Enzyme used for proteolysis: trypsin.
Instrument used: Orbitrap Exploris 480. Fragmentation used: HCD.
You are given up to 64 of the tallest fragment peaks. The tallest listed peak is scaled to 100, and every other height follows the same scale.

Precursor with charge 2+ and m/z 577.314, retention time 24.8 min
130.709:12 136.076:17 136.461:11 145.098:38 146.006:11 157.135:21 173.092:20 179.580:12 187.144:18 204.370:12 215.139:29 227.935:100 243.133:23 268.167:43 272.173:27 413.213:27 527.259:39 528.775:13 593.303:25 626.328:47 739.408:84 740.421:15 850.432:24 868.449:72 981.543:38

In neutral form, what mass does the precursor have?
With 1.00728 as the proton mass, (m/z − 1.00728) × 2 = 1152.613 Da.

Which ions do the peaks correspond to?
145.098 → a2
173.092 → b2
187.144 → int(TL-CO)
215.139 → int(TL)
243.133 → int(LE)
268.167 → b3-H2O
413.213 → y3
527.259 → y4
626.328 → y5
739.408 → y6
850.432 → y7-H2O
868.449 → y7
981.543 → y8

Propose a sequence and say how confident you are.
1. ATLELVNHEK	99%